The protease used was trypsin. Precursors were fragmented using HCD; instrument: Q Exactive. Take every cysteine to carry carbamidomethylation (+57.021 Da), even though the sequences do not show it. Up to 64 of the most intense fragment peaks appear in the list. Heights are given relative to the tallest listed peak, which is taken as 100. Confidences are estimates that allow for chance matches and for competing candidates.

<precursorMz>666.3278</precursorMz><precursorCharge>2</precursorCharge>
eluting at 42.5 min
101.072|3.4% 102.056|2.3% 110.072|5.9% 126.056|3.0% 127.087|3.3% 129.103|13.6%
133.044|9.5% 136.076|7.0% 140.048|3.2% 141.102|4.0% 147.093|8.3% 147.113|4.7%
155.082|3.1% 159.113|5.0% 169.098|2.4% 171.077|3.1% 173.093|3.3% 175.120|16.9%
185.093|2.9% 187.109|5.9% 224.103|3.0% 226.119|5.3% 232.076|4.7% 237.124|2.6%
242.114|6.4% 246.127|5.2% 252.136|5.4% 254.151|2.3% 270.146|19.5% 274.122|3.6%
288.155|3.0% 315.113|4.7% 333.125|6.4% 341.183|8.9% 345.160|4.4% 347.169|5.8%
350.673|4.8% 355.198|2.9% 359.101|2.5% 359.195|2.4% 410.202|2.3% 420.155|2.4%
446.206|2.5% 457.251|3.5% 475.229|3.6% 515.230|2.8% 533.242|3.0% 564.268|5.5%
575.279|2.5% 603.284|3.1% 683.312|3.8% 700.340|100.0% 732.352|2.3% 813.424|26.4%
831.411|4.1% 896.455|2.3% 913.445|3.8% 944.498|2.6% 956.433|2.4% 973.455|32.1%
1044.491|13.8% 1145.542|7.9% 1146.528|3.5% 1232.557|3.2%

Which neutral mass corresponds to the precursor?
Applying (m/z − 1.00728) × 2 yields 1330.641 Da.

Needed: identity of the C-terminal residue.
Arginine, symbol R.

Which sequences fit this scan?
VSTACLPQQGDR
ID confidence: 99%

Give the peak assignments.
101.072	Imm-Q
133.044	Imm-C(cam)
155.082	int. TA-18
159.113	a2
169.098	b2-18
173.093	int. TA
175.120	y1
187.109	b2
226.119	int. PQ
232.076	int. AC
246.127	int. CL-28
270.146	b3-18
274.122	int. CL
288.155	b3
315.113	int. TAC-18
333.125	int. TAC
341.183	b4-18
345.160	int. ACL
347.169	y3
350.673	y6(2+)
359.195	b4
420.155	int. STAC
446.206	int. TACL
475.229	y4
564.268	y10-18(2+)
603.284	y5
683.312	y6-17
700.340	y6
813.424	y7
956.433	y8-17
973.455	y8
1044.491	y9
1145.542	y10

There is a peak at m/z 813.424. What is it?
The identity of the m/z 813.424 peak is y7: the last 7 residues (LPQQGDR), charge 1+.